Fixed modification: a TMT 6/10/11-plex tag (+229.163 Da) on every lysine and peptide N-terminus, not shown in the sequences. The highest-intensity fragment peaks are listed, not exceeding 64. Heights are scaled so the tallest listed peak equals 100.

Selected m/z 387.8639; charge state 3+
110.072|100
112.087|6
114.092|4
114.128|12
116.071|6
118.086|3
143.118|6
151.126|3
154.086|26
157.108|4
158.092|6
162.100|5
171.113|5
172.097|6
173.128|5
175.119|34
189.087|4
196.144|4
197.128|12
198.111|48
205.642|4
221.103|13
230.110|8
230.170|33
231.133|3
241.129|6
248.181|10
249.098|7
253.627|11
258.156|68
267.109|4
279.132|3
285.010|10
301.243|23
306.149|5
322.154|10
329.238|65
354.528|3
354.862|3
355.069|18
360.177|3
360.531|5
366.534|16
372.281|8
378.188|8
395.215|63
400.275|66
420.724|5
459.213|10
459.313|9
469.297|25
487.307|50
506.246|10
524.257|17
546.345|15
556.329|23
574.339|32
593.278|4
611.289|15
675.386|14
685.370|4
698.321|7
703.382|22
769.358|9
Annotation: {"110.072": "immonium H", "258.156": "y2-CH4SO+", "400.275": "b2+", "329.238": "b1+", "395.215": "y3-CH4SO+", "487.307": "b3+", "198.111": "y3-CH4SO++", "175.119": "y1+", "230.170": "whole tag", "574.339": "b4+", "469.297": "b3-H2O+", "556.329": "b4-H2O+", "301.243": "a1+", "703.382": "b5+", "524.257": "y4-CH4SO+", "366.534": "precursor-CH4SO+++", "611.289": "y5-CH4SO+", "546.345": "a4+", "675.386": "a5+", "459.213": "y3+", "322.154": "y2+", "769.358": "y7-CH4SO+", "459.313": "a3+", "372.281": "a2+", "230.110": "y3++", "698.321": "y6-CH4SO+", "249.098": "internal-EH-H2O", "112.087": "immonium R-NH3", "158.092": "y1-NH3+", "420.724": "b6++", "267.109": "internal-EH", "685.370": "b5-H2O+", "157.108": "y1-H2O+"}
Suggested sequence: VASSEHM[+15.9949]R, probability 99%
Modified residues: oxidation on M7; Calculated mass: 1160.5811 Da; Error: -9.6 ppm; Neutral mass: 1160.570 Da

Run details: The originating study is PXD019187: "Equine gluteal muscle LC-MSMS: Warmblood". organism=Equus caballus. The sample: strain: Warmblood; material: gluteus medius muscle; mixed groups: myofibrillar myopathy and control horses in one TMT10 set; extract: RIPA buffer protein extract, tryptic peptides. Protein digestion was performed with trypsin. Instrument used: Q Exactive HF.